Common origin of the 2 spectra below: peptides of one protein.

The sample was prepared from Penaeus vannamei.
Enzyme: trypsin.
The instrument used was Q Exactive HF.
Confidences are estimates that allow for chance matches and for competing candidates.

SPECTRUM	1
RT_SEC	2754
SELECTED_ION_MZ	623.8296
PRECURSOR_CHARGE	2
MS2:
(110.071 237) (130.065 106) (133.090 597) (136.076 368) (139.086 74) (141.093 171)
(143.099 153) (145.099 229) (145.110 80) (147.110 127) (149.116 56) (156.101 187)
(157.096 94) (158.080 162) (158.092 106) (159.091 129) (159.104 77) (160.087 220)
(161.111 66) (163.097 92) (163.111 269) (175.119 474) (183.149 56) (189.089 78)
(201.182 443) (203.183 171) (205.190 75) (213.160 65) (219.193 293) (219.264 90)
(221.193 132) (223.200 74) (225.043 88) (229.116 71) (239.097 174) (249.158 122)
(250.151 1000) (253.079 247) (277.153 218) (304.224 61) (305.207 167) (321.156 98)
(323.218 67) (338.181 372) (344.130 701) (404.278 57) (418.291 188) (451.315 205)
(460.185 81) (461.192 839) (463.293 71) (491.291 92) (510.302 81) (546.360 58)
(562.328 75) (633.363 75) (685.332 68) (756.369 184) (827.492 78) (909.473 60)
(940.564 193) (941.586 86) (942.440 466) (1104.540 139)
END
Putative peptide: (itraq8)-WAAFEYR
Confidence: probable, 95%
Other candidates: -
Ions assigned: immonium Y at 136.08, y1-NH3+ at 158.09, immonium W at 159.09, y1+ at 175.12, y2-NH3+ at 321.16, y2+ at 338.18, a1+ at 463.29, b1+ at 491.29, b2+ at 562.33, b3+ at 633.36, y5+ at 685.33, y6+ at 756.37, b5+ at 909.47

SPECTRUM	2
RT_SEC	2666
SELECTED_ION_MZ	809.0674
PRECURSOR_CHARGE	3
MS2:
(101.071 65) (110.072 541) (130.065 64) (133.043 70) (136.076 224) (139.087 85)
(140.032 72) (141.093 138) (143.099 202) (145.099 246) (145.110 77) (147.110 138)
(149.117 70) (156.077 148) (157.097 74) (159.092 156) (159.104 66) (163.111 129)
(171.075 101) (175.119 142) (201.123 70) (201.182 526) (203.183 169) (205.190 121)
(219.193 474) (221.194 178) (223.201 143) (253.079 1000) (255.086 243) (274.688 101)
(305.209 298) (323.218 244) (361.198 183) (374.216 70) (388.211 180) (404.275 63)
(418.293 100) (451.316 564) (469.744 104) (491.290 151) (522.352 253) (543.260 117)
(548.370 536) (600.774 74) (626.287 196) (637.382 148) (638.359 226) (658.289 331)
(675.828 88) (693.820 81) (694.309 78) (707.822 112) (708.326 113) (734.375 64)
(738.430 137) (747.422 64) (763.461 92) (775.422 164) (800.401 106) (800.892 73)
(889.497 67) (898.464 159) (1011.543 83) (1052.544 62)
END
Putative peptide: (itraq8)-WFHYM(ox)N(deam)DVLC(cam)TDAK(itraq8)
Confidence: secure, 98%
Other candidates: -
Ions assigned: immonium H at 110.07, immonium C(cam) at 133.04, immonium Y at 136.08, immonium W at 159.09, b3++ at 388.21, y1+ at 451.32, b4++ at 469.74, b1+ at 491.29, y2+ at 522.35, b5++ at 543.26, b6++ at 600.77, y3+ at 637.38, b2+ at 638.36, b7++ at 658.29, b8++ at 707.82, b8++ iso1 at 708.33, y4+ at 738.43, a3+ at 747.42, b3+ at 775.42, y5+ at 898.46, y6+ at 1011.54

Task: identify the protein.
C-type lectin (C7M84_007127, A0A3R7M7S8).

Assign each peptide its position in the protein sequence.
WAAFEYR (146-152), WFHYMNDVLCTDAK (171-184).

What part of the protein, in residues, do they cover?
6% of the protein: 21 of 344 residues.